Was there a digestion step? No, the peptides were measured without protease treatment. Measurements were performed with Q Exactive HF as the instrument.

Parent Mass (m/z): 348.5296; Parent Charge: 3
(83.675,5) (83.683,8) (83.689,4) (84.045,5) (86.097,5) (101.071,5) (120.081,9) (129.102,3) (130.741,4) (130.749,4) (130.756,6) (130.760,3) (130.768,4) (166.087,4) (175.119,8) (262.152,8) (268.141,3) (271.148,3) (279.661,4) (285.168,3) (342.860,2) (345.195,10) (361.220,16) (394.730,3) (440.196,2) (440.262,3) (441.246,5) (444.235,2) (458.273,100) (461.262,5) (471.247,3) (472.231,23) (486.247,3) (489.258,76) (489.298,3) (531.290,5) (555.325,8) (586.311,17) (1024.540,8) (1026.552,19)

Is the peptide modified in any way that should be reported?
None.

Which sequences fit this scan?
QRFGPPVSR
Confidence: very strong

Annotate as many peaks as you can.
84.05 [imm. Q-NH3]; 101.07 [a1]; 120.08 [imm. F]; 175.12 [y1]; 262.15 [y2]; 268.14 [b2-NH3]; 285.17 [b2]; 361.22 [y3]; 440.26 [y4-H2O]; 441.25 [y4-NH3]; 458.27 [y4]; 461.26 [a4]; 471.25 [b4-H2O]; 472.23 [b4-NH3]; 489.26 [b4]; 555.33 [y5]; 586.31 [b5]

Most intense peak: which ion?
The ion y4 gives the peak at m/z 458.273; it corresponds to the last 4 residues (PVSR), charge 1+.

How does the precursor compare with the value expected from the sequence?
The m/z should be 348.5297 in theory, so the error is -0.2 ppm.

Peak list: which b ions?
b2, b4 and b5.